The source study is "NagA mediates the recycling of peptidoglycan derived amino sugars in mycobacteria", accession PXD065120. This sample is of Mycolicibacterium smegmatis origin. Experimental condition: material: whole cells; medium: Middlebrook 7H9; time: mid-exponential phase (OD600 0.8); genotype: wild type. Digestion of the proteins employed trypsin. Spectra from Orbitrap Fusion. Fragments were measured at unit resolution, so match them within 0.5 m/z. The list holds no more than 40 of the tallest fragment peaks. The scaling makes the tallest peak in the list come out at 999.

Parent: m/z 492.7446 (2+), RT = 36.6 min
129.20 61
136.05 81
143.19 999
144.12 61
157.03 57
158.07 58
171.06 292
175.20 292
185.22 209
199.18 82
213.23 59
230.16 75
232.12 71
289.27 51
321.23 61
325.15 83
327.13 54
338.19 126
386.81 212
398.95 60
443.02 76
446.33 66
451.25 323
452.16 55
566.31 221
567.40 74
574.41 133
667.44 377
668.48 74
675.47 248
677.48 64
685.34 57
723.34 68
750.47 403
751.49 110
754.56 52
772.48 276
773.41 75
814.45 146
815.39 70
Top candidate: GIM[+15.9949]TDLYR (confidence 99%)
Modifications: oxidation on M3
Monoisotopic mass: 983.4746 Da
Explained intensity: 56%
Bonds covered: 6 of 7
Taxon: Mycolicibacterium smegmatis
Observed mass: 983.475 Da
Order taken from the database: G1-I2
What each peak is: a2 143.19, y5 667.44, y3 451.25, b2 171.06, y1 175.20, y4 566.31, y6 814.45, y2 338.19, y5-H2O^2+ 325.15, Imm-Y 136.05, y5 M+1 668.48, y4 M+1 567.40, y6 M+1 815.39, y2-NH3 321.23, y1-NH3 158.07, y1-H2O 157.03, y3 M+1 452.16